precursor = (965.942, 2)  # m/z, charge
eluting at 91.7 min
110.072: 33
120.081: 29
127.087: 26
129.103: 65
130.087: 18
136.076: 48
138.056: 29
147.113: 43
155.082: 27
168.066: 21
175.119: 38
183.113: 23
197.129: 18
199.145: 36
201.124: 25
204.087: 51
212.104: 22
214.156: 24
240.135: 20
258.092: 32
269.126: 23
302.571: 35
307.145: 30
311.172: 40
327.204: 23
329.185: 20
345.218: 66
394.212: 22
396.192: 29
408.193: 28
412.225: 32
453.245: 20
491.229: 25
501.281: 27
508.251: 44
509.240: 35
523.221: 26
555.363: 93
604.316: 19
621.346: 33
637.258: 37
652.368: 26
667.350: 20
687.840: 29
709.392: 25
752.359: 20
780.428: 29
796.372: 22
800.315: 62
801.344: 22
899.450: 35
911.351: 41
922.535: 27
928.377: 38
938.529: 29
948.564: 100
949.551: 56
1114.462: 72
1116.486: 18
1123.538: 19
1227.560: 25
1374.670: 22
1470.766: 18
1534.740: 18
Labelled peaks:
y1 +K: 147.11
y2 +C(cam): 307.15
y3 +T: 408.19
y4 +D: 523.22
y5 +N: 637.26
y6 +Y: 800.32
y7 +Q: 928.38
y8 +W: 1114.46
y9 +L: 1227.56
b2 +VT: 201.12
b3 +Q: 329.19
y1-H2O: 129.10
y1-NH3: 130.09
y7-NH3: 911.35
b2-H2O: 183.11
b3-H2O: 311.17
TQFN internal: 491.23
imm F: 120.08
imm Y: 136.08
Proposed peptides:
1. VTQFNNLWQYNDTC(cam)K (99%)
Share of listed intensity explained: 33% | Cleavages seen: 11 of 14 | Source protein: Beta-lactamase-like protein 2 homolog (GEV33_014088, A0A8J6L6V0) | Species: Tenebrio molitor | Order not shown by the fragments: V1-T2, F4-N6

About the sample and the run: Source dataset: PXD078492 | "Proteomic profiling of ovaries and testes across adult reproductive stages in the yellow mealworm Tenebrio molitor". The sample is from Tenebrio molitor. Sample conditions: material: ovary; time: 1 days post-eclosion. The digesting enzyme was trypsin. Setup: Q Exactive HF, HCD.